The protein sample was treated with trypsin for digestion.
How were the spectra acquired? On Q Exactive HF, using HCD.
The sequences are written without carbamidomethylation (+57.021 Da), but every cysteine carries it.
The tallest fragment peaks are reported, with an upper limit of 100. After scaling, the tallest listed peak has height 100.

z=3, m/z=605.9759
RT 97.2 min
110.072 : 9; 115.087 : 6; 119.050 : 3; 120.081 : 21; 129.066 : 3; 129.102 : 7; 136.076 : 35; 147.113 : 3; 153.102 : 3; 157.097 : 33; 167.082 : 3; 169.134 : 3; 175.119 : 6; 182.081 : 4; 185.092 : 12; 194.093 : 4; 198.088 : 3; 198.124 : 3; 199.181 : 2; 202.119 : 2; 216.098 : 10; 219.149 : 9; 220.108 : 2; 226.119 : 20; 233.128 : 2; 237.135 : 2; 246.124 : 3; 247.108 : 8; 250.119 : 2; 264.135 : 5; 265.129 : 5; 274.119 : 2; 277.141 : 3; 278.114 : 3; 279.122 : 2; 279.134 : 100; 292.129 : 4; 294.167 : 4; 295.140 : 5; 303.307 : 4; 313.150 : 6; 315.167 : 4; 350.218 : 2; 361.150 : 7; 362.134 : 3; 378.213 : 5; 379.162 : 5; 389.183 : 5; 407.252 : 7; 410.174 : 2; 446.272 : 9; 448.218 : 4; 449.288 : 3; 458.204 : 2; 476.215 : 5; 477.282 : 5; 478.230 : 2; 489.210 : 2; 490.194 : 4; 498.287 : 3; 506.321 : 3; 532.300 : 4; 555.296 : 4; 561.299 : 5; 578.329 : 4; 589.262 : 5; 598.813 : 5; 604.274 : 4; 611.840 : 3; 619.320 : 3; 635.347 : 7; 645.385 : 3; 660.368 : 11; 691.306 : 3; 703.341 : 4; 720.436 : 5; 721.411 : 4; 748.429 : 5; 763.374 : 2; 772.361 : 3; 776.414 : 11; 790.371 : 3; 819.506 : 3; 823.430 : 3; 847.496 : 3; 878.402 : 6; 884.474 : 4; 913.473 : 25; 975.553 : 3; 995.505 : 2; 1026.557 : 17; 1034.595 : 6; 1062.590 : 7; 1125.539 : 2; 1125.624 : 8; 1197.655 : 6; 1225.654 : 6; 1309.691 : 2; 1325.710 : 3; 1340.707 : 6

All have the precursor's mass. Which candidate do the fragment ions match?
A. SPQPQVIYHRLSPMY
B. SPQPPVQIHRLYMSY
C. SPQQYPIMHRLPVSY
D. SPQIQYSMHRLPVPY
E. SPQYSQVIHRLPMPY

E: SPQYSQVIHRLPMPY. Matched fragment ions of the b and y series: 6 for A, 4 for B, 5 for C, 4 for D and 15 for E.

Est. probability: 90%
Marked peaks:
110.072  immonium H
136.076  immonium Y
157.097  a2
167.082  b2-H2O
182.081  y1
185.092  b2
198.088  internal-SQ-H2O
198.124  internal-PQ-CO
216.098  internal-SQ
226.119  internal-PQ
264.135  internal-QY-CO
279.134  y2
292.129  internal-QY
294.167  internal-HR
295.140  b3-H2O
313.150  b3
315.167  internal-SQV
350.218  internal-VIH
361.150  internal-QYS-H2O
379.162  internal-QYS
389.183  internal-PQY
407.252  internal-IHR
410.174  y3
448.218  a4
458.204  b4-H2O
476.215  b4
478.230  internal-YSQV
498.287  internal-RLPM
506.321  internal-VIHR
598.813  b10^2
604.274  internal-PQYSQ
691.306  b6
703.341  internal-PQYSQV
772.361  b7-H2O
776.414  y6
790.371  b7
913.473  y7
1026.557  y8
1125.624  y9
1309.691  b11
1340.707  y11